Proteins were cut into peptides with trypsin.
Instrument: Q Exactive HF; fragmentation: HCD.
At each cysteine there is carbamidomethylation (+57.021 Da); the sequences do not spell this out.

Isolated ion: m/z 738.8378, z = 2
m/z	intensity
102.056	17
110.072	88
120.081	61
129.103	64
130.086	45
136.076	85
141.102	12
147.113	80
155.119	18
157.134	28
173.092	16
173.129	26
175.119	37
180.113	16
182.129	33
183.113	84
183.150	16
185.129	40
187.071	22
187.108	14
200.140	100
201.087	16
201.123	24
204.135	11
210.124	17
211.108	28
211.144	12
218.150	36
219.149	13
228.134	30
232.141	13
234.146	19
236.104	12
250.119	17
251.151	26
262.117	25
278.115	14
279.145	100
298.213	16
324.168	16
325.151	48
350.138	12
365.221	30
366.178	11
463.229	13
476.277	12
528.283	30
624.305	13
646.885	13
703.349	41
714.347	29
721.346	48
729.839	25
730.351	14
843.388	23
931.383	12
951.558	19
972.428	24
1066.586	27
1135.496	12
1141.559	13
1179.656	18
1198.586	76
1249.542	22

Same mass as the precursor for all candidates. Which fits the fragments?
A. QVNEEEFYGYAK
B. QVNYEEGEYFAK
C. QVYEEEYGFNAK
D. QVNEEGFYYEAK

Choice B, QVNYEEGEYFAK. Series b and y, matched ions: 5 for A, 10 for B, 4 for C and 5 for D.

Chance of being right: 99%
Assignments:
102.056: imm. E
120.081: imm. F
129.103: y1-H2O
130.086: y1-NH3
136.076: imm. Y
147.113: y1
187.071: EG internal
200.140: a2
201.123: y2-NH3
210.124: b2-H2O
211.108: b2-NH3
218.150: y2
228.134: b2
250.119: NY-CO internal
278.115: NY internal
324.168: b3-H2O
325.151: b3-NH3
365.221: y3
528.283: y4
714.347: y6
843.388: y7
931.383: b8-H2O
972.428: y8
1135.496: y9
1249.542: y10